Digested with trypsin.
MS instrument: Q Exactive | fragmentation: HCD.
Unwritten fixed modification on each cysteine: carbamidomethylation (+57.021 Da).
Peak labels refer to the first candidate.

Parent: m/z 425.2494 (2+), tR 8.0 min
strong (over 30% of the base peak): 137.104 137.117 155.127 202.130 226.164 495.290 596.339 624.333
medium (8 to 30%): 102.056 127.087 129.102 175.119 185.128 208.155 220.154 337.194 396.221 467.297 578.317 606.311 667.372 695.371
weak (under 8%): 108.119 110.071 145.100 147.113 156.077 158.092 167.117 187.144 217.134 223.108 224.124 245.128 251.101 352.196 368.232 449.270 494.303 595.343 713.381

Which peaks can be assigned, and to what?
155.13 (y1 +K[Label:13C(6)15N(2)]); 226.16 (y2 +A); 396.22 (b4); 495.29 (b5 +V); 624.33 (b6 +E); 695.37 (b7 +A); 137.12 (y1-H2O); 208.16 (y2-H2O); 337.19 (y3-H2O); 467.30 (a5); 596.34 (a6); 667.37 (a7); 102.06 (E immonium)

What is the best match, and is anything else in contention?
1. R[Label:13C(6)15N(4)]GATVEAK[Label:13C(6)15N(2)]: 99%